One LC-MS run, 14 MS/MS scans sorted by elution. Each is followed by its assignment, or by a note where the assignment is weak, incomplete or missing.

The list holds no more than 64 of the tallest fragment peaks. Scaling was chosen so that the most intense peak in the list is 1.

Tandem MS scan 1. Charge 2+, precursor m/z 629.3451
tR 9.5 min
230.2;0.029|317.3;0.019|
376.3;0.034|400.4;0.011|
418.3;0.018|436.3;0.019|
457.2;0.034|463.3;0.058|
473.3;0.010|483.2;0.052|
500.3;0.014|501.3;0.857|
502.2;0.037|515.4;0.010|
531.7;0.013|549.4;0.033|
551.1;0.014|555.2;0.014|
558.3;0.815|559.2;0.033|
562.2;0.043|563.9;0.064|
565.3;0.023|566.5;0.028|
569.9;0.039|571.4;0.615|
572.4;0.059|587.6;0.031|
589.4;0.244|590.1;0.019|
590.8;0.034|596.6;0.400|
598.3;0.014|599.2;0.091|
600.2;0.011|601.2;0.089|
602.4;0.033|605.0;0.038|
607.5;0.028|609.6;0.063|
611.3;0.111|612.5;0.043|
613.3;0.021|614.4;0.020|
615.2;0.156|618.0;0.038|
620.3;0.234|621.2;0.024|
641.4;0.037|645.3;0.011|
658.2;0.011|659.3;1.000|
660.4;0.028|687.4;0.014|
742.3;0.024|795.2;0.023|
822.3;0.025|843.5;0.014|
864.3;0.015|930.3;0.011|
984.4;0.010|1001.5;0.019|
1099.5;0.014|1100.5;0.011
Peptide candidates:
  (tmt)-STT(ph)PVSK(tmt), 0.98
Mass error: -2.1 ppm | Cleavages seen: 4 of 6 | Observed mass: 1256.676 Da
Peak assignments:
659.3: y4
501.3: b3-H3PO4
571.4: a3
620.3: prec-H2O++
599.2: b3
463.3: y2
562.2: y3
502.2: b3-H3PO4 13C
641.4: y4-H2O
376.3: y1
660.4: y4 13C
822.3: y5-H2O
742.3: y5-H3PO4
795.2: b5
843.5: y6-H3PO4
598.3: b4-H3PO4
600.2: b3 13C

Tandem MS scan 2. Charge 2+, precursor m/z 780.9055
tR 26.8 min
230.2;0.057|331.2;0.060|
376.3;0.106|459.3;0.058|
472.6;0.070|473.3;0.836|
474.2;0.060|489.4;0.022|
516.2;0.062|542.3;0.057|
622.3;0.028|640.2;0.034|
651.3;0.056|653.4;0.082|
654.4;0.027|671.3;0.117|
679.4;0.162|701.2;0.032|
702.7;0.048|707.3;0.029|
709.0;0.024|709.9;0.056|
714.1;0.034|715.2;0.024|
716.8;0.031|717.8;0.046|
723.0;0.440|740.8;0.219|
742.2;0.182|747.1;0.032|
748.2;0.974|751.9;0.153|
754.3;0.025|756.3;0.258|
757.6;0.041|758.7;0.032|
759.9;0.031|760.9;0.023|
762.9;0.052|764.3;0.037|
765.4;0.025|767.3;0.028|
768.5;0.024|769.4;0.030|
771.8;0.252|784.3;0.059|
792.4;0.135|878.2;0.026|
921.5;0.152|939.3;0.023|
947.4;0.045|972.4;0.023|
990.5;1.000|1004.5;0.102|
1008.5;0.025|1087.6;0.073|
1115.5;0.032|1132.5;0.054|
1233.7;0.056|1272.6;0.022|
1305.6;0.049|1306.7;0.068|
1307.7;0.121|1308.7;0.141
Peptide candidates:
  (tmt)-TQGYLES(ph)PK(tmt), 0.99
Mass error: -2.4 ppm | Cleavages seen: 8 of 8 | Protein: Cyclic AMP-dependent transcription factor ATF-7 (ATF7, P17544) | Observed mass: 1559.796 Da
Peak assignments:
990.5: b7-H3PO4
473.3: y2
771.8: prec-H2O++
679.4: b4
921.5: b6
792.4: b5
671.3: y4-H3PO4
376.3: y1
1004.5: y7-H3PO4
1087.6: b8-H3PO4
516.2: b3
331.2: b1
474.2: y2 13C
459.3: b2
542.3: y3-H3PO4
651.3: a4
1132.5: y8-H3PO4
640.2: y3
769.4: y4
622.3: y3-H2O

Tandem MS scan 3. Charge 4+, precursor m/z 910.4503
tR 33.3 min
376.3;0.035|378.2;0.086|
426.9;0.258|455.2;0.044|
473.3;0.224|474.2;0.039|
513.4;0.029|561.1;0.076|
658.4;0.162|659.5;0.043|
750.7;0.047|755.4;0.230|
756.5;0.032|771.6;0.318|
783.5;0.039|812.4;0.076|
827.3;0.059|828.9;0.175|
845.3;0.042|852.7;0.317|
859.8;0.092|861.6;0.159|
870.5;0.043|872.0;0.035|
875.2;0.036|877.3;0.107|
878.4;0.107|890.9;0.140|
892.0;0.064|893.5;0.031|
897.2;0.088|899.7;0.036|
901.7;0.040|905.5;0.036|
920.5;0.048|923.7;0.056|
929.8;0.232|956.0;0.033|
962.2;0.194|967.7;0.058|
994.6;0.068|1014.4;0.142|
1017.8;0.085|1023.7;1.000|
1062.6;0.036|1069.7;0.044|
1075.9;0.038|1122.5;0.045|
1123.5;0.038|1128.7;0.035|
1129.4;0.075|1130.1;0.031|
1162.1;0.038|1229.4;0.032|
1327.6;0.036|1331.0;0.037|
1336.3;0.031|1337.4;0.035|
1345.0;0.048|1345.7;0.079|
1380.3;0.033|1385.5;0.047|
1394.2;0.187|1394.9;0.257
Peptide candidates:
  (tmt)-SSS(ph)PAGETEGDREPQARPGEGTAPLPPPGQK(tmt), 0.45
  (tmt)-SSSPAGET(ph)EGDREPQARPGEGTAPLPPPGQK(tmt), 0.35
  (tmt)-SS(ph)SPAGETEGDREPQARPGEGTAPLPPPGQK(tmt), 0.10
  (tmt)-S(ph)SSPAGETEGDREPQARPGEGTAPLPPPGQK(tmt), 0.10
The site of the modification is ambiguous.
Protein: Death-inducer obliterator 1 (DIDO1, Q9BTC0) | Observed mass: 3637.772 Da
Peak assignments (first sequence):
1023.7: y28+++
771.6: y20+++
852.7: y6
426.9: y6++
929.8: b25+++ or b26-H3PO4+++
755.4: y5
473.3: b3-H3PO4
962.2: b26+++ or b27-H3PO4+++
1394.2: b25++ or b26-H3PO4++
828.9: y22+++
658.4: y4
1014.4: y18++
859.8: b23+++ or b24-H3PO4+++
378.2: y5++
1345.0: b25-H3PO4++
659.5: y4 13C
870.5: b15-H3PO4++
901.7: y16++
474.2: b3-H3PO4 13C
1327.6: b11
1062.6: y8
756.5: y5 13C
1229.4: b11-H3PO4

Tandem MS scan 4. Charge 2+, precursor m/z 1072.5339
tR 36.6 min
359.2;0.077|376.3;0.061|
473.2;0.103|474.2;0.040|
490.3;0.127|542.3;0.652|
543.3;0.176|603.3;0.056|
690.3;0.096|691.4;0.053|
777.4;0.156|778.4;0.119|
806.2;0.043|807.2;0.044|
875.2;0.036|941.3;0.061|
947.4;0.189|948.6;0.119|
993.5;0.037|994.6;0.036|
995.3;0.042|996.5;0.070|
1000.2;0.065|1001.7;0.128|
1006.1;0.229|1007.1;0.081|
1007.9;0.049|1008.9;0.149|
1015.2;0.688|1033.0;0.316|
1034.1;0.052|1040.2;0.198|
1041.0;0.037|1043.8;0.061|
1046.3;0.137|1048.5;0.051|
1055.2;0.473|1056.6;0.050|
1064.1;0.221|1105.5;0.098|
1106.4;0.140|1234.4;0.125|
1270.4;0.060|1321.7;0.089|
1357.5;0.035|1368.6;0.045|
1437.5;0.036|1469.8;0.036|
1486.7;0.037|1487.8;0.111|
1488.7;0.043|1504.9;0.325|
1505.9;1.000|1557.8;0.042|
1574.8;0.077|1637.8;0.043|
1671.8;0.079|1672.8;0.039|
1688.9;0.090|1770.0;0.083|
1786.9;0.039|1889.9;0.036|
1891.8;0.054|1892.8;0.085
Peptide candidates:
  (tmt)-ENS(ph)PSSQSAGLSSINK(tmt), 0.75
  (tmt)-ENSPS(ph)SQSAGLSSINK(tmt), 0.15
  (tmt)-ENSPSS(ph)QSAGLSSINK(tmt), 0.10
The site of the modification is ambiguous.
Protein: Zinc finger protein 106 (ZNF106, Q9H2Y7) | Observed mass: 2143.053 Da
Peak assignments (first sequence):
542.3: b3-H3PO4
1504.9: y13
947.4: y7
543.3: b3-H3PO4 13C
777.4: y5
490.3: y2
473.2: b2
1105.5: y9
690.3: y4
1671.8: y14
376.3: y1
941.3: b7-H3PO4
603.3: y3
691.4: y4 13C
807.2: b5-NH3
1637.8: b14-NH3
806.2: b5-H2O
474.2: b2 13C
1672.8: y14 13C
1486.7: y13-H2O
1437.5: b12-NH3

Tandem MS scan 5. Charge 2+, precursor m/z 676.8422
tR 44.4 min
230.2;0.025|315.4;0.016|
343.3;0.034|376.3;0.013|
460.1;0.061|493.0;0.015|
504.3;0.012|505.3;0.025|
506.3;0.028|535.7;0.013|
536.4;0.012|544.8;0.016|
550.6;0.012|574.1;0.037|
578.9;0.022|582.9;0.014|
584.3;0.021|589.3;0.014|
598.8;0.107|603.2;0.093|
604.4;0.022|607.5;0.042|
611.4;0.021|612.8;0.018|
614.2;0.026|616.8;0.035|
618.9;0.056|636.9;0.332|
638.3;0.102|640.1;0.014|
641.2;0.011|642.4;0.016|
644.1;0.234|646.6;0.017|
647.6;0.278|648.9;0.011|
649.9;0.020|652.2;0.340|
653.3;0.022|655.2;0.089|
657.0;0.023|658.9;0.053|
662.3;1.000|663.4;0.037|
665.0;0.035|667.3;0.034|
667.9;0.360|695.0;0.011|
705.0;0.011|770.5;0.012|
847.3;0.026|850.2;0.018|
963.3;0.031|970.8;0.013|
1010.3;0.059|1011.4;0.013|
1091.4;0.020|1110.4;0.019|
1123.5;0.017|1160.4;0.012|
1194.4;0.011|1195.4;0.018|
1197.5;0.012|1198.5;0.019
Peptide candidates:
  (tmt)-LYTY(ph)IQSR, 0.75
  (tmt)-LYTYIQS(ph)R, 0.15
The site of the modification is ambiguous.
Protein: Dual specificity tyrosine-phosphorylation-regulated kinase 3 (DYRK3, O43781) | Observed mass: 1351.670 Da
Peak assignments (first sequence):
667.9: prec-H2O++
1010.3: y7
607.5: b3
343.3: b1
963.3: b5
506.3: b2
847.3: y6
1091.4: b6
1011.4: y7 13C

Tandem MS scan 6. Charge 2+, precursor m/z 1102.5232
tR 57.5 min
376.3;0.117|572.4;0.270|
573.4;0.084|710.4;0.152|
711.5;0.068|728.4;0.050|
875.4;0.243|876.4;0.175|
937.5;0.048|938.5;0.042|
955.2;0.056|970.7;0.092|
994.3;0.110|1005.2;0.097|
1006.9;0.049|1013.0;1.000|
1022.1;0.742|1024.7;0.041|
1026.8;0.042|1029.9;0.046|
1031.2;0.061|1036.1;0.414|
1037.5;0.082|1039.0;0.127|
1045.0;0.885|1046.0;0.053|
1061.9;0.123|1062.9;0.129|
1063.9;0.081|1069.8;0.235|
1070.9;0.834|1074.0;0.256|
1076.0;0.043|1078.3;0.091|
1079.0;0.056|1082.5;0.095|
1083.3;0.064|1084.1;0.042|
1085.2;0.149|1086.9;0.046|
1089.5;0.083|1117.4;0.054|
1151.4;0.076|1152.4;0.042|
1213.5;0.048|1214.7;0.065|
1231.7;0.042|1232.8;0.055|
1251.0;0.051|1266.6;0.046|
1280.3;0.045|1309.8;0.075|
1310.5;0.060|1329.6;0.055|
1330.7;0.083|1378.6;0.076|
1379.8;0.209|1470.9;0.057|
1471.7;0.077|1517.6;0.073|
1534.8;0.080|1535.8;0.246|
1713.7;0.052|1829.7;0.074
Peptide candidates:
  (tmt)-NWTEDM(ox)EGGISS(ph)PVK(tmt), 0.75
  (tmt)-NWTEDM(ox)EGGIS(ph)SPVK(tmt), 0.15
The site of the modification is ambiguous.
Protein: Nuclear factor 1 C-type (NFIC, P08651) | Observed mass: 2203.032 Da
Peak assignments (first sequence):
1022.1: b6
572.4: y3
875.4: b5
876.4: b5 13C
376.3: y1
994.3: a6
1005.2: b6-NH3
573.4: y3 13C
1534.8: b12-H3PO4
1378.6: b10
1151.4: b7
1329.6: y10
728.4: y5-H3PO4
1152.4: b7 13C
1231.7: y10-H3PO4

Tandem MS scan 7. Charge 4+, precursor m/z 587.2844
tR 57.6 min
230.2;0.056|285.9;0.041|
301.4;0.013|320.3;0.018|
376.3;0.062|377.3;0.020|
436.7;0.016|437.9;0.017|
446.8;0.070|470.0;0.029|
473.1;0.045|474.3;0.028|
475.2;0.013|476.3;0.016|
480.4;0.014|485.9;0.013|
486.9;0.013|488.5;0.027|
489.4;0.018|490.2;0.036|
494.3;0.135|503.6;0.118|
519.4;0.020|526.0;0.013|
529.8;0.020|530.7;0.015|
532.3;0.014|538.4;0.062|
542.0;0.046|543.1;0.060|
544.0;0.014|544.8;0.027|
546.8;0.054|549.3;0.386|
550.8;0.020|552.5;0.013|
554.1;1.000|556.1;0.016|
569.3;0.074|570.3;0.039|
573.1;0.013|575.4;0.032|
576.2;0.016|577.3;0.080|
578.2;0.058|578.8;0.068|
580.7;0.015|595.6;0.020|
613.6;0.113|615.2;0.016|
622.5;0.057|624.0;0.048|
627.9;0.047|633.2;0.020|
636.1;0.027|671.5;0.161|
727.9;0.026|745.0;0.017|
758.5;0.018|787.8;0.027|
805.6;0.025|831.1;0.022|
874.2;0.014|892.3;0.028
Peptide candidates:
  (tmt)-M(ox)EIGDTLSTAEESS(ph)PPK(tmt), 0.90
  (tmt)-M(ox)EIGDTLSTAEES(ph)SPPK(tmt), 0.05
The site of the modification is ambiguous.
Mass error: -1.3 ppm | Cleavages seen: 5 of 16 | Protein: Histone-lysine N-methyltransferase SETD2 (SETD2, Q9BYW2) | Observed mass: 2345.108 Da
Peak assignments (first sequence):
671.5: y10++
494.3: b7-H2O++
503.6: b7++
577.3: y8++
578.8: y9-H3PO4++
376.3: y1
622.5: y10-H3PO4++
546.8: b8++
627.9: y9++
892.3: b6
727.9: y11++

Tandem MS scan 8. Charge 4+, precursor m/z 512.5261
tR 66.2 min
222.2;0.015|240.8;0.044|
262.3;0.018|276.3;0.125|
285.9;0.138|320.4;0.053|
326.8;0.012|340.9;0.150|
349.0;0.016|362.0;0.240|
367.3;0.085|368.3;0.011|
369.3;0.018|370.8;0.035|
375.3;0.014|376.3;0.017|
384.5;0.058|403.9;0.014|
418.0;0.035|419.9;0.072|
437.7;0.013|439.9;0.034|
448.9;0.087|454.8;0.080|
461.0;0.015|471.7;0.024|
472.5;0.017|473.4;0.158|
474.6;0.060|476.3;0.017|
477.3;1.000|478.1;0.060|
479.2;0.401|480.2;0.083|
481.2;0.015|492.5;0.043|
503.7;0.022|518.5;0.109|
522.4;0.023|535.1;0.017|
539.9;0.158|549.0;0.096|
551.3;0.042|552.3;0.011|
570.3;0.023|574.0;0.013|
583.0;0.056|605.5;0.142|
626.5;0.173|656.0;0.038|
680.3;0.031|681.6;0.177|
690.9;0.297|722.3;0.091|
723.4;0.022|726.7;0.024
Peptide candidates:
  (tmt)-HLAESESLLTS(ph)PPK(tmt), 0.98
Mass error: -2.5 ppm | Cleavages seen: 11 of 13 | Protein: E3 ubiquitin-protein ligase TRIP12 (TRIP12, Q14669) | Observed mass: 2046.075 Da
Peak assignments:
539.9: b8-H2O++
473.4: y2
340.9: b4++
605.5: b9++
285.9: y3++
276.3: b3++
549.0: b8++
448.9: b6++
367.3: b1
419.9: y5++
320.4: y4-H3PO4++
240.8: b2++
492.5: b7++
551.3: b3
656.0: b10++
370.8: y5-H3PO4++
680.3: b4
570.3: y3
368.3: b1 13C
552.3: b3 13C

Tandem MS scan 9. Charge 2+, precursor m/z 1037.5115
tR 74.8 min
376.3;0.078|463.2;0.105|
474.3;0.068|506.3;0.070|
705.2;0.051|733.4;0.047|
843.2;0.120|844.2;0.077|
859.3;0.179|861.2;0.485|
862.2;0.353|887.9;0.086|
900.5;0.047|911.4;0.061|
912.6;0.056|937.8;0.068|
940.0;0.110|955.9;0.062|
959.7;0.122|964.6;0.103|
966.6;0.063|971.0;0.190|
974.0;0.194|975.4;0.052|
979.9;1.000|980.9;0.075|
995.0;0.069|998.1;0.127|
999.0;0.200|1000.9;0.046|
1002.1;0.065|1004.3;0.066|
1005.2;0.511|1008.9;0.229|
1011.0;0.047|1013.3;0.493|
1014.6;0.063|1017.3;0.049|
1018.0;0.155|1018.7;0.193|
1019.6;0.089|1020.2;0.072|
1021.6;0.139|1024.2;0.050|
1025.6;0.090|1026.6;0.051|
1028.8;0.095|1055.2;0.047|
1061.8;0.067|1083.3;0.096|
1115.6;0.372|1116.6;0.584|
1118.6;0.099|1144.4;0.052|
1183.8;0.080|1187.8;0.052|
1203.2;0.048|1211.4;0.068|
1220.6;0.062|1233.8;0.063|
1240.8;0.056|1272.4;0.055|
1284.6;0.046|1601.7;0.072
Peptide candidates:
  (tmt)-EDSGSSS(ph)PPGVFLEK(tmt), 0.40
  (tmt)-EDSGSS(ph)SPPGVFLEK(tmt), 0.25
  (tmt)-EDS(ph)GSSSPPGVFLEK(tmt), 0.10
  (tmt)-EDSGS(ph)SSPPGVFLEK(tmt), 0.10
The site of the modification is ambiguous.
Protein: Rho GTPase-activating protein 39 (ARHGAP39, Q9C0H5) | Observed mass: 2073.008 Da
Peak assignments (first sequence):
861.2: b7-H3PO4
1115.6: y8
1018.7: y7
1028.8: prec-H2O++
1019.6: y7 13C
376.3: y1
474.3: b2
705.2: b5

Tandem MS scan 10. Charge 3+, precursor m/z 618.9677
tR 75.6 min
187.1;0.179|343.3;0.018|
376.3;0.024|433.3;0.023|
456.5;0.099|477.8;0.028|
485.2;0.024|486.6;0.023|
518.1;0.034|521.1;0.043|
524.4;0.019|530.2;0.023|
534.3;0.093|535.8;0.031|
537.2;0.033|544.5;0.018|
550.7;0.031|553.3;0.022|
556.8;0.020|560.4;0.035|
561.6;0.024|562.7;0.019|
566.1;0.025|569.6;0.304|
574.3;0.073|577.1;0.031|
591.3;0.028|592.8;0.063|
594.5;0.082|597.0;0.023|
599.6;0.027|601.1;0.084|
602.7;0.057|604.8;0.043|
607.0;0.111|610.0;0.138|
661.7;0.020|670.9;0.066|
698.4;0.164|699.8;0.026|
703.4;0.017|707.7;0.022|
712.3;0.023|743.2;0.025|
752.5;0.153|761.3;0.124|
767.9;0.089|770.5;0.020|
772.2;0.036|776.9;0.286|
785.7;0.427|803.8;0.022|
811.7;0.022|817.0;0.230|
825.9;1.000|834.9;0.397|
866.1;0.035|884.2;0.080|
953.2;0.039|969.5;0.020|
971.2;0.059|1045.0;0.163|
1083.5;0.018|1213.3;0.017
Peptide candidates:
  (tmt)-LIIESPSNTSS(ph)TEPA, 0.40
  (tmt)-LIIESPSNTSST(ph)EPA, 0.20
  (tmt)-LIIESPSNTS(ph)STEPA, 0.20
  (tmt)-LIIESPSNT(ph)SSTEPA, 0.20
The site of the modification is ambiguous.
Protein: Coilin (COIL, P38432) | Observed mass: 1853.881 Da
Peak assignments (first sequence):
825.9: b13-H2O++
785.7: b5
834.9: b13++
569.6: b3
187.1: y2
698.4: b4
761.3: b12-H2O++
456.5: b2
670.9: b11-H3PO4++
592.8: b9++
770.5: b12++
969.5: b7
343.3: b1

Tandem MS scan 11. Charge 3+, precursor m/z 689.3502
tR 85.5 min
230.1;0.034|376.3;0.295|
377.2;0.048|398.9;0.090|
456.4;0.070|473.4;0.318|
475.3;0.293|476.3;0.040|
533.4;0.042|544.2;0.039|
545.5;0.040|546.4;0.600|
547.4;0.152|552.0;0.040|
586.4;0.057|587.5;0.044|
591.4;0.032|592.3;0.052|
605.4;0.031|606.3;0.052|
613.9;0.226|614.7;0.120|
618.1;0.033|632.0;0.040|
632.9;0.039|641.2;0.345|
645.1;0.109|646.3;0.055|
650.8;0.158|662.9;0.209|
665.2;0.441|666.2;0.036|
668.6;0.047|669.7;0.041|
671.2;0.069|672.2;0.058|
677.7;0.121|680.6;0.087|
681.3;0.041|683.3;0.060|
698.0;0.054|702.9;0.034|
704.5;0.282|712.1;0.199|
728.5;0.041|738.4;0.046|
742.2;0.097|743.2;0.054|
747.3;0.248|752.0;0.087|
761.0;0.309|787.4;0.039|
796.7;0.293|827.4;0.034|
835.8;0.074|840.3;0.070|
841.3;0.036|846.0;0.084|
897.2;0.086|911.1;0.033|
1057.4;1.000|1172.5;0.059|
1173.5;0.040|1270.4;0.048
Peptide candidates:
  (tmt)-S(ph)LTNDWEDHLAVK(tmt), 0.65
  (tmt)-SLT(ph)NDWEDHLAVK(tmt), 0.30
The site of the modification is ambiguous.
Observed mass: 2065.029 Da
Peak assignments (first sequence):
1057.4: b7-H3PO4
546.4: y3
761.0: b10++
376.3: y1
475.3: y2
796.7: y5 or b11++
704.5: b9++
747.3: b11-H3PO4++
613.9: y8++
712.1: b10-H3PO4++
547.4: y3 13C
742.2: b5-H3PO4
398.9: y5++
752.0: b10-H2O++
846.0: b12++
840.3: b5
456.4: y6++
1172.5: b8-H3PO4
743.2: b5-H3PO4 13C
377.2: y1 13C
1270.4: b8
728.5: y10++
1173.5: b8-H3PO4 13C
476.3: y2 13C
841.3: b5 13C

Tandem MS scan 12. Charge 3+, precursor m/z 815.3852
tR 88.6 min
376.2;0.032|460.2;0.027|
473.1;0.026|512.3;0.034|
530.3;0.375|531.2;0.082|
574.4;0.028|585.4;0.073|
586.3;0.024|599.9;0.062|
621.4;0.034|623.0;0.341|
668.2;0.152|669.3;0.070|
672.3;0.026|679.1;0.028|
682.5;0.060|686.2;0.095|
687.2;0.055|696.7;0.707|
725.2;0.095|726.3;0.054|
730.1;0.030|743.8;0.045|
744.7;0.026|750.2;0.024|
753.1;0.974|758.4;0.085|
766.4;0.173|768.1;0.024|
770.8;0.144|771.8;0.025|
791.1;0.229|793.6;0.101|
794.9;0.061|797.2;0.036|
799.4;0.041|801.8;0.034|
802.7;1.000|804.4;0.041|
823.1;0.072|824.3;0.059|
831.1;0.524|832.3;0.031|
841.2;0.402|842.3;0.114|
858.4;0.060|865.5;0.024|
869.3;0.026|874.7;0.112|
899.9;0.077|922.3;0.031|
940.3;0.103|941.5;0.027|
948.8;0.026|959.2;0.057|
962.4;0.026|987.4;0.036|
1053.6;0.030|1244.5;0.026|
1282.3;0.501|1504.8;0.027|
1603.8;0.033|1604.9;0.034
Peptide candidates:
  (tmt)-QQVSWEQEFLVGSS(ph)PGGSGR, 0.95
  (tmt)-QQVSWEQEFLVGS(ph)SPGGSGR, 0.05
The site of the modification is ambiguous.
Mass error: -1.4 ppm | Cleavages seen: 12 of 19 | Protein: Spindlin interactor and repressor of chromatin-binding protein (SPINDOC, Q9BUA3) | Observed mass: 2443.134 Da
Peak assignments (first sequence):
802.7: b11++
753.1: b10++
831.1: b12++
841.2: y9
530.3: y6
623.0: b8++
766.4: y8-H2O
842.3: y9 13C
874.7: b13++
940.3: y10
793.6: b11-H2O++ or y15++
686.2: y8-H3PO4
531.2: y6 13C
585.4: b3
858.4: b5
687.2: y8-H3PO4 13C
743.8: b10-H2O++
987.4: b6
512.3: y6-H2O
1604.9: b11 13C
1603.8: b11
376.2: y4
1053.6: y11
679.1: y7-H2O
1504.8: b10
941.5: y10 13C
1244.5: b8
672.3: b4
586.3: b3 13C
865.5: b13-H2O++

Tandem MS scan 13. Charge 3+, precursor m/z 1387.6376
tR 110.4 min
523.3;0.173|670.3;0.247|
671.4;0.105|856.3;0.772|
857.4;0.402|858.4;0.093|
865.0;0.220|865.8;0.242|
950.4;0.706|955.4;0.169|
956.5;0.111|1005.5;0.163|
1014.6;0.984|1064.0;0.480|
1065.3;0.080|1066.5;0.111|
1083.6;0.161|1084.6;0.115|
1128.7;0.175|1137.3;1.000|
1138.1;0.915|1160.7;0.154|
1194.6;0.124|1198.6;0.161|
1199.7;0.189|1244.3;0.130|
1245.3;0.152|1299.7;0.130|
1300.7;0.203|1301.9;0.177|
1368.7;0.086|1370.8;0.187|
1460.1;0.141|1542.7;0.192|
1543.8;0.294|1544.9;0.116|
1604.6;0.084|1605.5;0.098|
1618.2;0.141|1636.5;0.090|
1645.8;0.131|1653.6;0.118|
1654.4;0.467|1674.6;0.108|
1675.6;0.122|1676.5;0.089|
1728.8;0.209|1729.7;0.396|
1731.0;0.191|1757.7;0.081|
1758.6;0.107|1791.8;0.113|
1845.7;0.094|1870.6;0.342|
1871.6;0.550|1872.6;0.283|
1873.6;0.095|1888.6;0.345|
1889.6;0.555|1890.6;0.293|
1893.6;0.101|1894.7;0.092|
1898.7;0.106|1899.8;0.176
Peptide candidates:
  (tmt)-TDADS(ph)ESDNSDNNTIFVQGLGEGVSTDQVGEFFK(tmt), 0.40
  (tmt)-TDADSES(ph)DNSDNNTIFVQGLGEGVSTDQVGEFFK(tmt), 0.25
  (tmt)-TDADSESDNS(ph)DNNTIFVQGLGEGVSTDQVGEFFK(tmt), 0.15
  (tmt)-T(ph)DADSESDNSDNNTIFVQGLGEGVSTDQVGEFFK(tmt), 0.05
The site of the modification is ambiguous.
Protein: TATA-binding protein-associated factor 2N (TAF15, Q92804) | Observed mass: 4159.891 Da
Peak assignments (first sequence):
1137.3: y19++
856.3: y5
950.4: y16++
1871.6: b15-NH3
1064.0: y18++
857.4: y5 13C
1888.6: b15
1870.6: b15-H2O
1872.6: b15-NH3 13C
670.3: y3
865.0: y14++
1728.8: y14
1542.7: y12
523.3: y2
955.4: y6
1083.6: y7
1198.6: y8
1160.7: b19++
1244.3: b9
1299.7: y9
1675.6: b13 13C
1084.6: y7 13C
956.5: y6 13C
1066.5: y7-NH3
1674.6: b13
1758.6: b14-NH3
1898.7: y16
671.4: y3 13C
1893.6: b33++
1604.6: b29-H3PO4++

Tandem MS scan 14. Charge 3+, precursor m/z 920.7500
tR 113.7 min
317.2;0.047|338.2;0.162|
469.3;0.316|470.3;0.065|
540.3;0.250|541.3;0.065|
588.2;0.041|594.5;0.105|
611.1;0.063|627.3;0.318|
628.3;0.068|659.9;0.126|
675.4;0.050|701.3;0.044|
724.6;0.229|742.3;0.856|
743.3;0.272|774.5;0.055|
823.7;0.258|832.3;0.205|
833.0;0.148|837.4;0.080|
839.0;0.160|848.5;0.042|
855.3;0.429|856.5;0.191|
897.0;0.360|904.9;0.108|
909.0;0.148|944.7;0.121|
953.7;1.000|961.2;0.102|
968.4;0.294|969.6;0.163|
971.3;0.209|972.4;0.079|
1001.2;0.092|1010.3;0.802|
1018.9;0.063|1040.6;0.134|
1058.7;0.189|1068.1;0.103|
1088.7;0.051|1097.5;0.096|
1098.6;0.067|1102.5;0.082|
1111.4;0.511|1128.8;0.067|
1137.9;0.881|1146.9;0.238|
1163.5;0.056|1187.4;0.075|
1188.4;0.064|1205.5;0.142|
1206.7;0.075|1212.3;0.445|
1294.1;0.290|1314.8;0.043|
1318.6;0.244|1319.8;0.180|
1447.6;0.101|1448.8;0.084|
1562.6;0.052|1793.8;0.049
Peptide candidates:
  (tmt)-SPS(ph)QDFSFIEDTEILDSAMYR, 0.75
  (tmt)-S(ph)PSQDFSFIEDTEILDSAMYR, 0.20
The site of the modification is ambiguous.
Protein: 182 kDa tankyrase-1-binding protein (TNKS1BP1, Q9C0C2) | Observed mass: 2759.228 Da
Peak assignments (first sequence):
953.7: b14++
1137.9: b18-H2O++ or b18-NH3++
742.3: y6
1010.3: b15++
1111.4: b17++
1212.3: b19++
855.3: y7
897.0: b13++
627.3: y5
469.3: y3
968.4: y8
743.3: y6 13C
540.3: y4
1318.6: b9
1146.9: b18++
724.6: b10++
971.3: b6
832.3: b12++
856.5: y7 13C
1058.7: b16-H2O++
969.6: y8 13C
338.2: y2
1205.5: b8
659.9: b9++
944.7: b14-H2O++
904.9: b14-H3PO4++
961.2: b15-H3PO4++
1447.6: b10
1097.5: y9
1001.2: b15-H2O++
1448.8: b10 13C
1102.5: b17-H2O++ or b17-NH3++
837.4: y7-H2O
972.4: b6 13C
1187.4: b8-H2O
1206.7: b8 13C
628.3: y5 13C
1098.6: y9 13C
470.3: y3 13C
541.3: y4 13C
1163.5: b19-H3PO4++
1562.6: b11
675.4: b10-H3PO4++
317.2: b1

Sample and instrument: This one is from Homo sapiens. Sample conditions: strain: HEK293T; material: cells; extract: phosphopeptide enrichment (Fe-NTA); fraction: 5. The proteins were cleaved with trypsin. Note that the data were acquired on Orbitrap Fusion Lumos with CID fragmentation. MS2 resolution: low (0.5 m/z tolerance).